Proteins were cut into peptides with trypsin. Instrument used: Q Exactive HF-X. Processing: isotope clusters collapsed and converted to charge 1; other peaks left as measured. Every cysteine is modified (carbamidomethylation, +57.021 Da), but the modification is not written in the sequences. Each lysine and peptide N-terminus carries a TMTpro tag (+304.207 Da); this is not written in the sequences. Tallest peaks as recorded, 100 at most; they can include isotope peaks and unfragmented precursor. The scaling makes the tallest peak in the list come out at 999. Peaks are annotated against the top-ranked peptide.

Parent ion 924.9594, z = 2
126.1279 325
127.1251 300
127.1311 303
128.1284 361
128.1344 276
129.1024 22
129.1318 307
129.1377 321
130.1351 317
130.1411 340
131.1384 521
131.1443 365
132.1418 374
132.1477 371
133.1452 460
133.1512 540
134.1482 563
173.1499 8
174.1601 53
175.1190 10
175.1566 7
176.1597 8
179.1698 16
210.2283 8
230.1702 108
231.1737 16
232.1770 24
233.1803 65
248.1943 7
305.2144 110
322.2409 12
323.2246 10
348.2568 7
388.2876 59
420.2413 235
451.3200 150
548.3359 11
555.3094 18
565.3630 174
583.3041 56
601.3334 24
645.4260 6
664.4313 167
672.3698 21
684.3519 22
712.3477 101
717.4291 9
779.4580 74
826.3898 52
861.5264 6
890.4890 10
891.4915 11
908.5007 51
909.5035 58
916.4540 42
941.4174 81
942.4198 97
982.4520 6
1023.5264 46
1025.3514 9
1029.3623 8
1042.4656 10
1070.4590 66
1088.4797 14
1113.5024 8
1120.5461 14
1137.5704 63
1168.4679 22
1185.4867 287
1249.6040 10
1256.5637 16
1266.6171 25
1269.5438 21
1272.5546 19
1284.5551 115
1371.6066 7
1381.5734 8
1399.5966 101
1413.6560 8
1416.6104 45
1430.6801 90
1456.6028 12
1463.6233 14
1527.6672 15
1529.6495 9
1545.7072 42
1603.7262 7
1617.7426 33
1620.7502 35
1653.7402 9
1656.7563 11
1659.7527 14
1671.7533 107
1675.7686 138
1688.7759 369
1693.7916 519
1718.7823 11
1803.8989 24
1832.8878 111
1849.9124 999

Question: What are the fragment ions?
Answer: 451.3200 is y1 +K, 565.3630 is y2 +N, 664.4313 is y3 +V, 779.4580 is y4 +D, 908.5007 is y5 +E, 1023.5264 is y6 +D, 1137.5704 is y7 +N, 1266.6171 is y8 +E, 420.2413 is b1 +D, 583.3041 is b2 +Y, 712.3477 is b3 +E, 826.3898 is b4 +N, 941.4174 is b5 +D, 1070.4590 is b6 +E, 1185.4867 is b7 +D, 1284.5551 is b8 +V, 548.3359 is y2-NH3, 890.4890 is y5-H2O, 1120.5461 is y7-NH3, 1168.4679 is b7-NH3, 1381.5734 is b9-NH3, 555.3094 is a2, 684.3519 is a3, 1042.4656 is a6, 1256.5637 is a8, 916.4540 is precursor-NH3++, 305.2144 is cleaved tag, 126.1279 is tag reporter, 127.1251 is tag reporter, 127.1311 is tag reporter, 128.1284 is tag reporter, 128.1344 is tag reporter, 129.1318 is tag reporter, 129.1377 is tag reporter, 130.1351 is tag reporter, 130.1411 is tag reporter, 131.1384 is tag reporter, 131.1443 is tag reporter, 132.1418 is tag reporter, 132.1477 is tag reporter, 133.1452 is tag reporter, 133.1512 is tag reporter, 134.1482 is tag reporter, 891.4915 is y5-H2O iso1, 909.5035 is y5 iso1

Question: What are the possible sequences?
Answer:
* DYENDEDVNK | secure

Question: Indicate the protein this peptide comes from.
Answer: Trafficking protein particle complex subunit (TRAPPC3, A0A9F2WE23), residues 23 to 32.